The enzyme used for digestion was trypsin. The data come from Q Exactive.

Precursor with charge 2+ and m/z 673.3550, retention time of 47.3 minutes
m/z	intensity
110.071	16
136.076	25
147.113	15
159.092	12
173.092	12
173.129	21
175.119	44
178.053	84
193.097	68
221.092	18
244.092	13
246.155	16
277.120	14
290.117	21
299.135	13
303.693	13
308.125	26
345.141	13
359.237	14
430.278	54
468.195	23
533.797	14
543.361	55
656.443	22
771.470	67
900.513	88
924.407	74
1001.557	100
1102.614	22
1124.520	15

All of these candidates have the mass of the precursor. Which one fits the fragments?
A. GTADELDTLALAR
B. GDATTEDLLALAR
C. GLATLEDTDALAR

The answer is B. Matched b and y ions stand at 7 for A, 12 for B and 4 for C.

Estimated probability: 99%
Peak identities: 175.119 [y1+ +R] | 246.155 [y2+ +A] | 359.237 [y3+ +L] | 430.278 [y4+ +A] | 543.361 [y5+ +L] | 656.443 [y6+ +L] | 771.470 [y7+ +D] | 900.513 [y8+ +E] | 1001.557 [y9+ +T] | 1102.614 [y10+ +T] | 244.092 [b3+ +GDA] | 345.141 [b4+ +T] | 173.092 [int AT]